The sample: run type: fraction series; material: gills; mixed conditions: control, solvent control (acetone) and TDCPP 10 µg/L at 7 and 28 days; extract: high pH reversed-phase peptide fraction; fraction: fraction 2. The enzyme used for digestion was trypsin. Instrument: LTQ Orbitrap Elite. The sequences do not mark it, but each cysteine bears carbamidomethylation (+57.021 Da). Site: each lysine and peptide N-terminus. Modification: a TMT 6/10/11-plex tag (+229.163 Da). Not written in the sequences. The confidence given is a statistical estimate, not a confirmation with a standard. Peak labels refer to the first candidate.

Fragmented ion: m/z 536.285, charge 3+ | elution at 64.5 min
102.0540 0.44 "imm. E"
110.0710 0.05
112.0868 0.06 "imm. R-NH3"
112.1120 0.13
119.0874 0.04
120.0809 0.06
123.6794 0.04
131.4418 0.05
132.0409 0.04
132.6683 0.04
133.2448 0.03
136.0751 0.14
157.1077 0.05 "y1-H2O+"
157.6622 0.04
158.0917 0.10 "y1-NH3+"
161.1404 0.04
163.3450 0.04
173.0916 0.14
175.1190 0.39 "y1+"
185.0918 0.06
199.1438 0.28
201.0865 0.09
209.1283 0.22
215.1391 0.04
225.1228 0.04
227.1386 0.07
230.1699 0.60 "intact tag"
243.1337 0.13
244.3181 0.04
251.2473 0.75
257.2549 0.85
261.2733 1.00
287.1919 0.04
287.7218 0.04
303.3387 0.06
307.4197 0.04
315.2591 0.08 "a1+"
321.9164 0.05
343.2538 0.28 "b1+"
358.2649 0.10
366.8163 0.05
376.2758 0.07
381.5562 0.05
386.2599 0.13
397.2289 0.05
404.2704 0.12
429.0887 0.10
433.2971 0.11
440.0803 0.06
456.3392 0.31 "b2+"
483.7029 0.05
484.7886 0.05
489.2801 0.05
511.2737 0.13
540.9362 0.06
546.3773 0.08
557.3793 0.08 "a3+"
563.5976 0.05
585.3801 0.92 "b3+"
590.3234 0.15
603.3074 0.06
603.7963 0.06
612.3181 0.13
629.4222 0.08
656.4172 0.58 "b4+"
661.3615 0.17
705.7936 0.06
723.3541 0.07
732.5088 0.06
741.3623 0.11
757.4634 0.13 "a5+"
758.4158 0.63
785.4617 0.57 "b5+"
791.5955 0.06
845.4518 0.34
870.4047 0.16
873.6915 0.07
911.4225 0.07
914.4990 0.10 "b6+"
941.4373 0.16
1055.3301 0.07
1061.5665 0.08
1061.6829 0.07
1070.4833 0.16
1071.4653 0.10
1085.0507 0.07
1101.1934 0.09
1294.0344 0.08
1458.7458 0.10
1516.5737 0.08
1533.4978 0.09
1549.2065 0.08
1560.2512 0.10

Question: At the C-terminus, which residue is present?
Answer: Arginine, symbol R.

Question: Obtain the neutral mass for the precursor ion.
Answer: With 1.00728 as the proton mass, (m/z − 1.00728) × 3 = 1605.833 Da.

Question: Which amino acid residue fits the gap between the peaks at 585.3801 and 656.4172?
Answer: The separation is 71.0371, consistent with alanine (A) at residue mass 71.0371.

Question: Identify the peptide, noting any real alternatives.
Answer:
- LLEAEETNM[+15.9949]RR 99%

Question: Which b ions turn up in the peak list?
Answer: b1, b2, b3, b4, b5 and b6.

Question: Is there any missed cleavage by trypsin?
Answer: No cut occurred after R10, so the count is 1.

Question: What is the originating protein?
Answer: Uncharacterized protein (MGAL_10B077567, A0A8B6HIW0), residues 426 to 436; it is shared, with other genes numbering 1.